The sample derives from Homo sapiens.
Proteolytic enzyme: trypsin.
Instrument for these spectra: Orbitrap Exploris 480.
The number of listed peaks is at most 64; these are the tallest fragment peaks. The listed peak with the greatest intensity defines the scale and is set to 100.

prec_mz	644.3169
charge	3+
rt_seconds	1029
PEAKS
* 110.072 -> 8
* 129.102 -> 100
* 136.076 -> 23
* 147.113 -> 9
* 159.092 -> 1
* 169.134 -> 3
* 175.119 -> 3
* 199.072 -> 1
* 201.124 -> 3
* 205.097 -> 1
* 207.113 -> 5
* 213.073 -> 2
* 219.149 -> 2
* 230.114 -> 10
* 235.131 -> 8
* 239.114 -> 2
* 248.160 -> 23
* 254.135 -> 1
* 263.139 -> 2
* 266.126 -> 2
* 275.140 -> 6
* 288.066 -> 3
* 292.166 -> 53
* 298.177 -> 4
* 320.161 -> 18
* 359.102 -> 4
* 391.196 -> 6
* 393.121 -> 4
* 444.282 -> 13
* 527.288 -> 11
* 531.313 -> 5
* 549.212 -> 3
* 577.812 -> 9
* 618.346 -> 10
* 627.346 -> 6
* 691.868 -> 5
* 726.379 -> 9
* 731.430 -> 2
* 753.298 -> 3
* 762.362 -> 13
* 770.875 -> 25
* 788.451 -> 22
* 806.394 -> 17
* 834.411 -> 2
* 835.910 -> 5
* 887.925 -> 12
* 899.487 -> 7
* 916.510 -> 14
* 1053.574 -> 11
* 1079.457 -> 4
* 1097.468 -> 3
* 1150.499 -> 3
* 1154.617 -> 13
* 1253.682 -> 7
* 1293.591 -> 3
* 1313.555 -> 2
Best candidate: (+57.02)-VYAKGETNHNIQQESR, 0.30; or something unlisted, 0.70
Identified fragments:
- imm H, 110.07
- a1, 129.10
- imm Y, 136.08
- y1, 175.12
- a2, 292.17
- b2, 320.16
- b3, 391.20
- b13-NH3^2+, 762.36
- b13^2+, 770.88
- b7, 806.39
- y15^2+, 887.93